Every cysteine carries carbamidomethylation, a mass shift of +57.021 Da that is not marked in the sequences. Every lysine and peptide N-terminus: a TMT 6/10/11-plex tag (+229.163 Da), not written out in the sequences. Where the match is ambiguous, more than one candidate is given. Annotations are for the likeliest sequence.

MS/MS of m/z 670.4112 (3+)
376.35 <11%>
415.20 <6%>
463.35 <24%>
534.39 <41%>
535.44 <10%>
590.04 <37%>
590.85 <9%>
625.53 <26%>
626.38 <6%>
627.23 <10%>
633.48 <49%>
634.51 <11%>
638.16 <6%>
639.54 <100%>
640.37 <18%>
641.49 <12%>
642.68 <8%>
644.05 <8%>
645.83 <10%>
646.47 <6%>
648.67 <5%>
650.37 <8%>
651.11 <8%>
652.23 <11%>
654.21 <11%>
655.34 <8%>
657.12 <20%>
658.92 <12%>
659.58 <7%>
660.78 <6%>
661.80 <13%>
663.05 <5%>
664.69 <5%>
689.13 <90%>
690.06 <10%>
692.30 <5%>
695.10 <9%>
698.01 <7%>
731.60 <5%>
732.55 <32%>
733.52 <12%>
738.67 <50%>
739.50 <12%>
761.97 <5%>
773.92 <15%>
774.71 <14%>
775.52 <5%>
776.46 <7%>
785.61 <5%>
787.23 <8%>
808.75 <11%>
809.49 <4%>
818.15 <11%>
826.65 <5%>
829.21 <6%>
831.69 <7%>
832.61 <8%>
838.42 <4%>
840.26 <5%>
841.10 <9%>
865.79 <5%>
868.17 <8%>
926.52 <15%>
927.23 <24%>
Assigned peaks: b7^2 639.54; b8^2 689.13; b9^2 738.67; y4 633.48; y3 534.39; b6^2 590.04; y5 732.55; y2 463.35; b10^2 773.92; y5 13C 733.52; y1 376.35; y4 13C 634.51; b11-H2O^2 808.75; y3 13C 535.44; y11^2 841.10; y6 831.69
Leading candidate: VKGFCQVVVASK (99%)
Mods: only the fixed ones
Elemental formula: C83[13C]12H160N19[15N]3O22S
Mass error: +0.3 ppm
Share of listed intensity explained: 54%
Protein match: Solute carrier family 12 member 4 (SLC12A4, Q9UP95)
Taxon: Homo sapiens
Stretches of unproven order: K2-Q6

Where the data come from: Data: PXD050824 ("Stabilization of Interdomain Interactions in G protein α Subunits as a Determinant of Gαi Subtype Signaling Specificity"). The origin of the sample is Homo sapiens. The digesting enzyme was trypsin. How were the spectra acquired? On Orbitrap Fusion, using CID. Fragment tolerance: 0.5 m/z.